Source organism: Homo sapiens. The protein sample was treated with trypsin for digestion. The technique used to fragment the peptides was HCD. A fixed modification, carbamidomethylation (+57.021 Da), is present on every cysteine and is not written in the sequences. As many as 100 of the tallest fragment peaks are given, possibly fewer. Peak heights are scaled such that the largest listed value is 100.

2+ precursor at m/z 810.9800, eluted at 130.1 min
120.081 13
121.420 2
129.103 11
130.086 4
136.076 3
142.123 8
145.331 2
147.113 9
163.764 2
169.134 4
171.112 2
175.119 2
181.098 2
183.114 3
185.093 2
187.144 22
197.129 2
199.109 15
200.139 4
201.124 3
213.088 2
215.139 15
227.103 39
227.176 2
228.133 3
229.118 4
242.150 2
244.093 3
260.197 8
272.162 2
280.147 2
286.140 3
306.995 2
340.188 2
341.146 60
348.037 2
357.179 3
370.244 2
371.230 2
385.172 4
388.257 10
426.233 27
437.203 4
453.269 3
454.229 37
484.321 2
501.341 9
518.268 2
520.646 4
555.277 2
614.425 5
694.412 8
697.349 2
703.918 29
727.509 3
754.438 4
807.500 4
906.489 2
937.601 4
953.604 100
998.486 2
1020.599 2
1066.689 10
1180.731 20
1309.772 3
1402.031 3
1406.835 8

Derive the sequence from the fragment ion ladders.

The neutral mass is 1619.945 Da for the 2+ precursor at m/z 810.9800.

Reading from the C-terminal end, the y series starts at water plus a proton (19.018):
y1 147.113: +128.095 = K
y2 260.197: +113.084 = L/I
y3 388.257: +128.060 = Q
y4 501.341: +113.084 = L/I
y5 614.425: +113.084 = L/I
y6 727.509: +113.084 = L/I
y8 953.604: +226.095 = a gap that may be E + P (this step gives no order)
y9 1066.689: +113.085 = L/I
y10 1180.731: +114.042 = N
y11 1309.772: +129.041 = E
y12 1406.835: +97.063 = P
Final y -> MH+: 214.12 = a gap that may be L/I + T (this step gives no order)

For the b series, read from the N-terminus and start from a proton (1.007):
b2 215.139: +214.132 = a gap that may be L/I + T (this step gives no order)
b 555.277: +340.138 = an open gap

The steps fix <gap 214.132>PENL<gap 226.095>LLLQLK, where a mass stands for residues that they leave open. L stands for leucine or isoleucine, which have the same mass.

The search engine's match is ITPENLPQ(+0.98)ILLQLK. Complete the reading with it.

214.132 = IT (calculated 214.132)
226.095 = PQ(+0.98) (calculated 226.095)
Peptide mass: 1619.950 Da (calculated).

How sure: very strong
Fragment annotation: y1 (147.113), y2 (260.197), y3 (388.257), y4 (501.341), y5 (614.425), y6 (727.509), y8 (953.604), y9 (1066.689), y10 (1180.731), y11 (1309.772), y12 (1406.835), y12²⁺ (703.918), y13²⁺ (754.438), b2 (215.139), b5 (555.277), y1-H2O (129.103), y1-NH3 (130.086), y3-H2O (370.244), y3-NH3 (371.230), b2-H2O (197.129), a2 (187.144), internal-TP-CO (171.112), internal-TP-H2O (181.098), internal-TP (199.109), internal-NL-CO (200.139), internal-PE (227.103), internal-IL (227.176), internal-NL (228.133), internal-LQ (242.150), internal-EN (244.093), internal-LPQ(+0.98) (340.188), internal-PEN (341.146), internal-ENL (357.179), internal-LPQ(+0.98)I (453.269), internal-PENL (454.229), internal-PQ(+0.98)ILLQ (694.412)